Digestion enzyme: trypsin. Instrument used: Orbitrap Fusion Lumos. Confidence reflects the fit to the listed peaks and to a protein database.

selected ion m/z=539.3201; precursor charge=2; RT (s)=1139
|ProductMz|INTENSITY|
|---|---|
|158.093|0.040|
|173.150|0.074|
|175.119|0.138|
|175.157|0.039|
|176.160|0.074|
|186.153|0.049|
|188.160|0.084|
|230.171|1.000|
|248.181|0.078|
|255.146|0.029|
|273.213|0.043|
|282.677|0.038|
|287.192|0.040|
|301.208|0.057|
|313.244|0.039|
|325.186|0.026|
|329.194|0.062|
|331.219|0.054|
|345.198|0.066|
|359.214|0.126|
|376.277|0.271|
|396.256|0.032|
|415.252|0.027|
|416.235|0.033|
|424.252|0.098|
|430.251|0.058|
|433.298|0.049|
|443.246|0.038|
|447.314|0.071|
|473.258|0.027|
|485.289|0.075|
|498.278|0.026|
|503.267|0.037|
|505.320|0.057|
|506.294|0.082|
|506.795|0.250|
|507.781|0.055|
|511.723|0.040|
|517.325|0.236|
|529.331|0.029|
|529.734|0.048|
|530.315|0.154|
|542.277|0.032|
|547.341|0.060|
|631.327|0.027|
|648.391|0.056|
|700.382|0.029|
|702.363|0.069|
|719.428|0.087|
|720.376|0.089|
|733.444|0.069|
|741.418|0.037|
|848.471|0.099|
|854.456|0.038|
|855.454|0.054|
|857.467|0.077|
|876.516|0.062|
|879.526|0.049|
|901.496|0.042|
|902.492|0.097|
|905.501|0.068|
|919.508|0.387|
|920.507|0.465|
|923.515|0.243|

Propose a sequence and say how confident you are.
* (+229.16)-EASGGAK(+229.16) (fairly high)

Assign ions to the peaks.
  376.277 y1
  447.314 y2
  648.391 y5
  719.428 y6
  359.214 b1
  430.251 b2
  631.327 b5
  702.363 b6
  331.219 a1
  530.315 p-18^2
  230.171 intact tag

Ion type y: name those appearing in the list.
y1, y2, y5 and y6.

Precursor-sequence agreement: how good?
The theoretical m/z is 539.3189, which gives an error of +2.3 ppm.